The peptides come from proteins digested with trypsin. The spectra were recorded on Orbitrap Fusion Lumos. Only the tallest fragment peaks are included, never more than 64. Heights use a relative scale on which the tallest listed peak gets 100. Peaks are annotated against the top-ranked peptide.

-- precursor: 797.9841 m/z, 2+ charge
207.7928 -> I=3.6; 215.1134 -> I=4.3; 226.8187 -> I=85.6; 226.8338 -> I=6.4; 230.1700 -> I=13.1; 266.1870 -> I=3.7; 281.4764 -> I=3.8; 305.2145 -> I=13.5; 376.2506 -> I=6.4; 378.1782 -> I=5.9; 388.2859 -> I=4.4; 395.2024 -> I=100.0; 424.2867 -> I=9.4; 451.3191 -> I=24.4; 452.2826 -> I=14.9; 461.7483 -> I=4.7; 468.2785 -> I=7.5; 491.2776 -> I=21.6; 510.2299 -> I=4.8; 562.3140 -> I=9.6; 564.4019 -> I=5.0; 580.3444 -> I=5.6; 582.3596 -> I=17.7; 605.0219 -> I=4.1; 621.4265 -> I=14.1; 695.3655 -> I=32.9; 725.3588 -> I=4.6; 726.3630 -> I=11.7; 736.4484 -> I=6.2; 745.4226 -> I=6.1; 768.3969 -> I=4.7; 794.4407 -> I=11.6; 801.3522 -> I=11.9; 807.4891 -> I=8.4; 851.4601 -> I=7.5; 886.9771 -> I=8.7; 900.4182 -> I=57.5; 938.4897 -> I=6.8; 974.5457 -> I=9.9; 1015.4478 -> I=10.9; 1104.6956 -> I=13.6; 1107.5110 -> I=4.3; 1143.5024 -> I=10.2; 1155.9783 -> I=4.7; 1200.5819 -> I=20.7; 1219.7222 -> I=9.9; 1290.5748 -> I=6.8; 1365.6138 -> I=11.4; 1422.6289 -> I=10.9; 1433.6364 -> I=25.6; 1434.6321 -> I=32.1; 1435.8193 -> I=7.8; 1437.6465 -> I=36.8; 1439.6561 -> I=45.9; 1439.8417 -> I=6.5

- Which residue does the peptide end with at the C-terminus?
  The residue is lysine (K).

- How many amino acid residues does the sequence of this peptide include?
  Residues: 10.

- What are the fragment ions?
  451.3191 is y1 +K[+304.2071] | 564.4019 is y2 +L | 621.4265 is y3 +G | 736.4484 is y4 +D | 807.4891 is y5 +A | 1104.6956 is y8 +ALL | 1219.7222 is y9 +N[+0.9840] | 376.2506 is b1 +[+304.2071]-A | 491.2776 is b2 +N[+0.9840] | 562.3140 is b3 +A | 974.5457 is b7 | 305.2145 is whole tag

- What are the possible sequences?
  * [+304.2071]-AN[+0.9840]ALLADGLK[+304.2071] [99%]

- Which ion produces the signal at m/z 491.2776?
  m/z 491.2776 is identified as b2, representing the first 2 residues (AN), charge 1+.